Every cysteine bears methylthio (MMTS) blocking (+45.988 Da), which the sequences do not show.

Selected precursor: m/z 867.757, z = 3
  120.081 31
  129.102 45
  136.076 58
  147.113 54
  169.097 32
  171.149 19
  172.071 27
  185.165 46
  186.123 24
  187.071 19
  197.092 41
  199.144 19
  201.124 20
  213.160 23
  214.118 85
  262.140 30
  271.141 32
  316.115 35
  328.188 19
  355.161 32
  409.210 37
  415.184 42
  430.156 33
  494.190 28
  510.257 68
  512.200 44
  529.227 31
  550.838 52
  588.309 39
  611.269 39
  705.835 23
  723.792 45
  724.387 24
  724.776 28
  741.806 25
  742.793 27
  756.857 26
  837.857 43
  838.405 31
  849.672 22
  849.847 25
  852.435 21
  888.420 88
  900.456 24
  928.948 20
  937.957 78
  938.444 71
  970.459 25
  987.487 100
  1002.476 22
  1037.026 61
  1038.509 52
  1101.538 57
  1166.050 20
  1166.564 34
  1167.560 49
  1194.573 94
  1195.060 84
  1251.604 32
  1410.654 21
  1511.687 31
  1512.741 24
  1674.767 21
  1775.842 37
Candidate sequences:
#1 VNGEEVVVN[Deamidated]YTDKDGEKTITFDK: fairly confident, 90%
PTMs: deamidation on N9; Chemical formula: C113H177N27O43; Calculated monoisotopic mass: 2600.2494 Da; Bonds covered: 13 of 22; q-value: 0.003; Residues the ladder does not order: N9-K17, T18-I19
Annotated peaks:
120.081: imm(F)
129.102: y1-H2O+
136.076: imm(Y)
147.113: y1+
171.149: internal-VV-CO
172.071: internal-NG
186.123: a2+
187.071: internal-GE
197.092: b2-NH3+
199.144: internal-VV
214.118: b2+
262.140: y2+
271.141: b3+
316.115: internal-GEE
328.188: internal-EVV
409.210: y3+
415.184: internal-GEEV
430.156: internal-NGEE
510.257: y4+
512.200: b5-NH3+
529.227: b5+
611.269: b6-NH3+
724.387: y6+
888.420: y15++
928.948: y16-H2O++
937.957: y16++
987.487: y17++
1037.026: y18++
1101.538: y19++
1194.573: y21++
1251.604: y22++
1775.842: y15+

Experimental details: Protein digestion was performed with trypsin. Mass spectrometer Orbitrap Exploris 480, fragmentation HCD.